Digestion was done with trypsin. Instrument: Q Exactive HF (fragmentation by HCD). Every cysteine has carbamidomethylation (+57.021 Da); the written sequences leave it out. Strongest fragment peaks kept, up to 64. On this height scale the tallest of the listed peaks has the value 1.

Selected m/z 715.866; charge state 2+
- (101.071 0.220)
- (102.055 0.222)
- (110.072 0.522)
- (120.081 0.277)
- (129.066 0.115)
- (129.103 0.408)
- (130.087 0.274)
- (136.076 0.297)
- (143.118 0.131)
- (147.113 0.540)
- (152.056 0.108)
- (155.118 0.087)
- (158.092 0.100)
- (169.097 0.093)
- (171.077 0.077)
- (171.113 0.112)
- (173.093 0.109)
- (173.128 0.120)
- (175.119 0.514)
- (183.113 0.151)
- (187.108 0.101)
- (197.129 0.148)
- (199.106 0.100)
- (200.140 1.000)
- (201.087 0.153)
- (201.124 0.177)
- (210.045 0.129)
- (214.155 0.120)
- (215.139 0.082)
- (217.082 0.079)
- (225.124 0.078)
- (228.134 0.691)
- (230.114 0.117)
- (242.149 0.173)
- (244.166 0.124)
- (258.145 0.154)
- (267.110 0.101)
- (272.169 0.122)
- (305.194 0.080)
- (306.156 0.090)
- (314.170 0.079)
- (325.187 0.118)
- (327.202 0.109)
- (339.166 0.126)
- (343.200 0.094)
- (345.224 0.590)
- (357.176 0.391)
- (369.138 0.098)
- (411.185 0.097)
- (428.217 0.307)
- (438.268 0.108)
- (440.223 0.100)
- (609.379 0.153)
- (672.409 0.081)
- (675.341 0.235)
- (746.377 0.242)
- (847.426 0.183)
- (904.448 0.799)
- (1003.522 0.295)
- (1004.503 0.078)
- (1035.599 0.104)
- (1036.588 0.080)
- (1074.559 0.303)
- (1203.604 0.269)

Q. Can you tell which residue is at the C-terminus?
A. Arginine, i.e. R.

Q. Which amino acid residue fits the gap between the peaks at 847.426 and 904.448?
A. The gap comes to 57.022. The residue that fits is glycine (G), residue mass 57.021.

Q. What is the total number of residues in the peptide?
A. Length: 15 residues.

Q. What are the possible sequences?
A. NIEAVGTAGSADGIR - near certain

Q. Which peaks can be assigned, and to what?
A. y1 at 175.119, y3 at 345.224, y7 at 675.341, y8 at 746.377, y9 at 847.426, y10 at 904.448, y11 at 1003.522, y12 at 1074.559, y13 at 1203.604, b2 at 228.134, b3 at 357.176, b4 at 428.217, y1-NH3 at 158.092, b3-H2O at 339.166, b4-NH3 at 411.185, a2 at 200.140, int. AG-CO at 101.071, int. AG at 129.066, int. AV-CO at 143.118, int. AV at 171.113, int. TA at 173.093, int. EA at 201.087, int. GTA at 230.114, int. VGT at 258.145, int. IEA at 314.170, imm E at 102.055

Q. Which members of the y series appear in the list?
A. y1, y3, y7, y8, y9, y10, y11, y12 and y13.

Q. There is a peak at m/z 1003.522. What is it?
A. m/z 1003.522 is y11: the last 11 residues (VGTAGSADGIR), charge 1+.